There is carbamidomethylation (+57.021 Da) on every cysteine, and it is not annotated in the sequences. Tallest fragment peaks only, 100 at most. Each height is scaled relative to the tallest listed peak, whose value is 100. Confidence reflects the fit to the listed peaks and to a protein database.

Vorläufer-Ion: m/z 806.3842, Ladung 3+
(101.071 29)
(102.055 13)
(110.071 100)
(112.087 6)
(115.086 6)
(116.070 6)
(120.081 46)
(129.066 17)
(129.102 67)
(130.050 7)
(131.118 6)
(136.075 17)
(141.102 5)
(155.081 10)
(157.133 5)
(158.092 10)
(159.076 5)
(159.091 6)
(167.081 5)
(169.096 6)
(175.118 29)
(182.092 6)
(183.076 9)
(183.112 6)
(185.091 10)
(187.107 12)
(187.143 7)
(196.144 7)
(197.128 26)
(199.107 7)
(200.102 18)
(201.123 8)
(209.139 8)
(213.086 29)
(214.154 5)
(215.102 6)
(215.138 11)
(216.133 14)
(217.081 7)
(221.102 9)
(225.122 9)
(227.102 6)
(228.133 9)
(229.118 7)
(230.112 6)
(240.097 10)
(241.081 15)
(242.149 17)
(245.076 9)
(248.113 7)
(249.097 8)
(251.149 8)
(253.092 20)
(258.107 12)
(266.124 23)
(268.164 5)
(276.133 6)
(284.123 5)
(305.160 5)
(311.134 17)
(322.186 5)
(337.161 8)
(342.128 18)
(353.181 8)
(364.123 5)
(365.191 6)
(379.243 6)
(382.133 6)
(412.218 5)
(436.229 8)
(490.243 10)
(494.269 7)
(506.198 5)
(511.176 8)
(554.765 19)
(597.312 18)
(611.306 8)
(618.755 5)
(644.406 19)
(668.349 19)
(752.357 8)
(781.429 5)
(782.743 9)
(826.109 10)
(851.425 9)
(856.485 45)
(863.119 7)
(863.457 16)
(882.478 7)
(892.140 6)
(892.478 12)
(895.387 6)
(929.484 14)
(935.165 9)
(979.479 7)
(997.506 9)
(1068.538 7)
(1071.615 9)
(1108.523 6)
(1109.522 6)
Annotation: {"y1": 175.118, "y2": 322.186, "y5": 597.312, "y6": 668.349, "y7": 781.429, "y8": 882.478, "y9": 997.506, "y10": 1068.538, "b2": 129.066, "b3": 266.124, "b4": 337.161, "b5": 436.229, "b9": 895.387, "b12++": 618.755, "y1-NH3": 158.092, "y2-NH3": 305.160, "b3-H2O": 248.113, "a2": 101.071, "int LAG": 242.149, "int AGF": 276.133, "int PED": 342.128, "int GHAV": 365.191, "imm E": 102.055, "imm H": 110.071, "imm R-NH3": 112.087, "imm F": 120.081}
Peptide call: AGHAVQEDSPEDLADTLAGFAFR
Confidence in the match: very high
Modified residues: none
Monoisotopic mass: 2416.1295 Da
Explained intensity: 35%
Neutral mass: 2416.131 Da

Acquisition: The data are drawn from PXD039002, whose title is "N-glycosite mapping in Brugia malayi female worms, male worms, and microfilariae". organism=Brugia malayi. Worm lysis in SDS/DTT, FASP trypsin digestion, optional Fbs1-GYR N-glycopeptide enrichment, PNGase F deglycosylation in 18O water; nanoLC C18 (Aurora 25 cm) 180 min gradient, Q Exactive, top-10 stepped-energy HCD, technical triplicates. Experimental condition: material: microfilariae; time: microfilariae; treatment: PNGase F deglycosylation in 18O water; extract: total tryptic peptides (no enrichment). Protein digestion was performed with trypsin. MS/MS on Q Exactive, fragmentation by HCD.